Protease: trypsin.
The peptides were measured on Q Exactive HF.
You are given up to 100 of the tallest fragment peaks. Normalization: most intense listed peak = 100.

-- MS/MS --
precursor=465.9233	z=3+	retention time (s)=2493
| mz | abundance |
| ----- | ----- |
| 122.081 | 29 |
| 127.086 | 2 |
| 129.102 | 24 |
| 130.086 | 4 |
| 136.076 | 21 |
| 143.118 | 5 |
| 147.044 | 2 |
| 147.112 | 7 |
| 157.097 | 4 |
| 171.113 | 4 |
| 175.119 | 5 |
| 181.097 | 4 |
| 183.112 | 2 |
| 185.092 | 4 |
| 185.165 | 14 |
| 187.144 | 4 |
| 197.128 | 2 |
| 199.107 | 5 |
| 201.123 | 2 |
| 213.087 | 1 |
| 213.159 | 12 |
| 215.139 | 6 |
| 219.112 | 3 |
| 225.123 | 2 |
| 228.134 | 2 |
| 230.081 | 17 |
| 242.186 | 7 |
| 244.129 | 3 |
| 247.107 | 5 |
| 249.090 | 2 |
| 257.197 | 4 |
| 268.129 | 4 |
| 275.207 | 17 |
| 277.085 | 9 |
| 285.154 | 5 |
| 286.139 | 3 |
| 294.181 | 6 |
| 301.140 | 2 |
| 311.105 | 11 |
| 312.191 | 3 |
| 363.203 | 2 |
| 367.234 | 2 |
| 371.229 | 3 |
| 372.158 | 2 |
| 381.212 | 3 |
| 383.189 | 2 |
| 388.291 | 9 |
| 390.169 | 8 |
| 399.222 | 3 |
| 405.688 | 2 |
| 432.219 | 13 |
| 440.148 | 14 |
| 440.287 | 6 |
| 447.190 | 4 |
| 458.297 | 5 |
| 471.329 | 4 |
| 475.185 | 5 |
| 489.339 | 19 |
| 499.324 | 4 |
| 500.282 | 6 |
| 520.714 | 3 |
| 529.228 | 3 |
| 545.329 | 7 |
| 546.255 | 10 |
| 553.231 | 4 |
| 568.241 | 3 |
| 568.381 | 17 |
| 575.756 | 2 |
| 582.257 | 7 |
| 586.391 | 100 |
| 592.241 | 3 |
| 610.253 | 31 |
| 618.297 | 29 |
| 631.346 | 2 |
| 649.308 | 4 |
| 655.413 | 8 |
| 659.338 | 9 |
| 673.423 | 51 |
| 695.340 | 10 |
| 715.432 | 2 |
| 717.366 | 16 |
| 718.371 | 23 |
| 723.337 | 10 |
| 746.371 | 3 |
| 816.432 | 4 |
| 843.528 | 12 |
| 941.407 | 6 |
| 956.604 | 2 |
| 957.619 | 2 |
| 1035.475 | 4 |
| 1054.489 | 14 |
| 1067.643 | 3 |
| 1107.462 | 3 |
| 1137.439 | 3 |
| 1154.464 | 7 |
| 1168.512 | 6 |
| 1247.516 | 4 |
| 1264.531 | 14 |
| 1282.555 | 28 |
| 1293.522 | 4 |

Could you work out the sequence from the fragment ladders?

A precursor at m/z 465.9233 with charge 3+ means a neutral mass of 1394.748 Da.

For the y series, read from the C-terminus and start from water plus a proton (19.018):
y1 147.112: +128.094 = K
y2 275.207: +128.095 = K
y3 388.291: +113.084 = L/I
y4 489.339: +101.048 = T
y5 586.391: +97.052 = P
y6 673.423: +87.032 = S
y8 843.528: +170.105 = a gap that fits A + V, or G + L/I (order open)
y9 956.604: +113.076 = L/I
From the final y ion to the whole peptide (MH+): 439.15 = a gap of unknown composition

b ladder from the N-terminus, baseline proton = 1.007:
b2 311.105: +310.098 = a gap that fits M(+15.99) + Y (order open)
b3 440.148: +129.043 = E
b4 553.231: +113.083 = L/I
b5 610.253: +57.022 = G
b6 723.337: +113.084 = L/I

That gives [310.098 Da]ELGLSPTLKK; these steps do not settle the rest. I and L are not distinguished.

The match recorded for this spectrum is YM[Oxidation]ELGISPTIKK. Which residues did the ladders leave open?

310.098 Da is YM[Oxidation], whose residues add up to 310.099.
The peptide's calculated mass is 1394.748 Da.

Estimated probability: 99%
Peaks accounted for: 129.102 (y1-H2O+) | 130.086 (y1-NH3+) | 136.076 (imm(Y)) | 143.118 (int LG-CO) | 147.112 (y1+) | 157.097 (int SP-CO) | 171.113 (int LG) | 181.097 (int PT-H2O) | 183.112 (int IS-H2O) | 185.092 (int SP) | 187.144 (int TI-CO) | 197.128 (int TI-H2O) | 199.107 (int PT) | 201.123 (int IS) | 215.139 (int TI) | 242.186 (int IK) | 247.107 (b2-CH4SO+) | 249.090 (int M[Oxidation]E-CO) | 257.197 (y2-H2O+) | 268.129 (int SPT-H2O) | 275.207 (y2+) | 277.085 (int M[Oxidation]E) | 286.139 (int SPT) | 294.181 (int PTI-H2O) | 311.105 (b2+) | 312.191 (int PTI) | 371.229 (int LGIS) | 372.158 (int M[Oxidation]EL-H2O) | 388.291 (y3+) | 390.169 (int M[Oxidation]EL) | 399.222 (int ISPT) | 440.148 (b3+) | 440.287 (int PTIK) | 447.190 (int M[Oxidation]ELG) | 471.329 (y4-H2O+) | 489.339 (y4+) | 546.255 (b5-CH4SO+) | 553.231 (b4+) | 568.381 (y5-H2O+) | 582.257 (a5+) | 586.391 (y5+) | 592.241 (b5-H2O+) | 610.253 (b5+) | 655.413 (y6-H2O+) | 659.338 (b6-CH4SO+) | 673.423 (y6+) | 695.340 (a6+) | 723.337 (b6+) | 746.371 (b7-CH4SO+) | 843.528 (y8+) | 956.604 (y9+) | 1067.643 (y10-H2O+)